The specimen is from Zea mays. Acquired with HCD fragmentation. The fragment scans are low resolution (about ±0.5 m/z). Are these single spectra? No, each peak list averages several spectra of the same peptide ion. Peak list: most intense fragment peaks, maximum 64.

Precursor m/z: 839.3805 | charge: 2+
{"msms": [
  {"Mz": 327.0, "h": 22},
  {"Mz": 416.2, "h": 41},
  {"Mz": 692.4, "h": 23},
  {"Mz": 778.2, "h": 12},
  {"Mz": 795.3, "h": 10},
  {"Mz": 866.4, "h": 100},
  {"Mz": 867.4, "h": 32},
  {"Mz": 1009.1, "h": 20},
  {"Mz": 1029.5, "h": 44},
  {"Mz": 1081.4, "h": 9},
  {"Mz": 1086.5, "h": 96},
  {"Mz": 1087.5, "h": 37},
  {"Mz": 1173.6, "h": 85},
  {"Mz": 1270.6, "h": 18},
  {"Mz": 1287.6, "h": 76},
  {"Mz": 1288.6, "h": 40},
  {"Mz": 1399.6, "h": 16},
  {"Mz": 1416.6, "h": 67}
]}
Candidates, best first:
  NM[Oxidation]ENSGYSSIYIQR, 0.99
Formula: C70H108N20O26S; Calculated monoisotopic mass: 1676.7464 Da; Explained intensity: 93%
Peak annotations: y7 at 866.4, y9 at 1086.5, y10 at 1173.6, y11 at 1287.6, y12 at 1416.6, y8 at 1029.5, y3 at 416.2, y11 M+1 at 1288.6, y9 M+1 at 1087.5, y7 M+1 at 867.4, y5 at 692.4, y11-NH3 at 1270.6, y12-NH3 at 1399.6, b7-NH3 at 795.3, b10-H2O at 1081.4